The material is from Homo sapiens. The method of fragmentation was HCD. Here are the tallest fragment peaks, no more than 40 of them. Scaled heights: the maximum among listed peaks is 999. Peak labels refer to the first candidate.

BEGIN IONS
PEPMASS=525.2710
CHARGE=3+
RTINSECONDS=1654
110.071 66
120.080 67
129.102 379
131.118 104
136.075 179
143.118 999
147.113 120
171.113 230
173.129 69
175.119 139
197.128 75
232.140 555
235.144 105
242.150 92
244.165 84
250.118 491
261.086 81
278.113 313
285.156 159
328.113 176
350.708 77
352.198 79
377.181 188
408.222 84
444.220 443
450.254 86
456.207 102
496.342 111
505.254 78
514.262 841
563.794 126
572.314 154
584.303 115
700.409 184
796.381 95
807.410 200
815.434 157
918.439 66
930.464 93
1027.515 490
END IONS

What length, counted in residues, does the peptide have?
The peptide is 14 residues long.

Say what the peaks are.
136.075 is immonium Y; 143.118 is a2; 171.113 is b2; 175.119 is y1; 197.128 is internal VP; 232.140 is y2; 250.118 is internal NY-CO; 278.113 is internal NY; 285.156 is b3; 328.113 is internal PDD; 350.708 is y6++; 377.181 is internal NYV; 408.222 is y7++; 444.220 is y4; 456.207 is internal PDDK; 505.254 is y9-H2O++; 514.262 is y9++; 563.794 is y10++; 572.314 is y5; 584.303 is internal PDDKK; 700.409 is y6; 815.434 is y7; 930.464 is y8; 1027.515 is y9

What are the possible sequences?
GINYVPDDKKPN[Deamidated]GR
Estimated confidence: 0.99

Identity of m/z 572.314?
m/z 572.314, ion y5, the last 5 residues (KPNGR), charge 1+.